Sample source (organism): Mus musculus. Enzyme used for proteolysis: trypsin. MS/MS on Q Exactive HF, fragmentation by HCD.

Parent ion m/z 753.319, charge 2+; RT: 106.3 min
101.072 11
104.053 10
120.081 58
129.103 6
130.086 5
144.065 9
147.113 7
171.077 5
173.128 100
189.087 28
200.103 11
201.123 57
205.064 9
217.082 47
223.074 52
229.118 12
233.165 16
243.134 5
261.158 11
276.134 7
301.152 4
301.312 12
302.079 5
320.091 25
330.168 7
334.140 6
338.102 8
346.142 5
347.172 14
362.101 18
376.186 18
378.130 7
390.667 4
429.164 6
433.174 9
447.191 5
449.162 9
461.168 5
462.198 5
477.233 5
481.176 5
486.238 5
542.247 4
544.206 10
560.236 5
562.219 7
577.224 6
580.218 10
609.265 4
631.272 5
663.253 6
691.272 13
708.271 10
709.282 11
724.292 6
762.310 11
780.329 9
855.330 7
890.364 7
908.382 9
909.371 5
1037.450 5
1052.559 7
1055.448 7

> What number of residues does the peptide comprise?
A total of 13 residues.

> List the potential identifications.
- TVMDDFAQFLDTC: 99%

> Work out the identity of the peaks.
{"imm(Q)": 101.072, "imm(M)": 104.053, "imm(F)": 120.081, "a_2": 173.128, "int(DT-28)": 189.087, "int(AQ)": 200.103, "b_2": 201.123, "y_2-18": 205.064, "int(DT)": 217.082, "y_2": 223.074, "int(LD)": 229.118, "int(FL-28)": 233.165, "int(FL)": 261.158, "int(QF)": 276.134, "y_3-18": 320.091, "int(LDT)": 330.168, "int(DFA)": 334.140, "y_3": 338.102, "int(VMD)": 346.142, "int(FAQ)": 347.172, "int(MDD)": 362.101, "int(FLD)": 376.186, "int(DDF)": 378.130, "y_4-18": 433.174, "b_4": 447.191, "int(VMDD)": 461.168, "int(DFAQ)": 462.198, "int(FLDT)": 477.233, "b_5-18": 544.206, "b_5": 562.219, "b_6-18": 691.272, "b_6": 709.282, "b_7-18": 762.310, "b_7": 780.329, "b_8-18": 890.364, "b_8": 908.382, "b_9-18": 1037.450, "b_9": 1055.448}

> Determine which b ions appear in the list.
b2, b4, b5, b6, b7, b8 and b9.

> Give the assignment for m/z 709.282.
The ion b_6 accounts for m/z 709.282: the first 6 residues (TVMDDF), charge 1+.

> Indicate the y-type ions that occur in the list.
y2 and y3.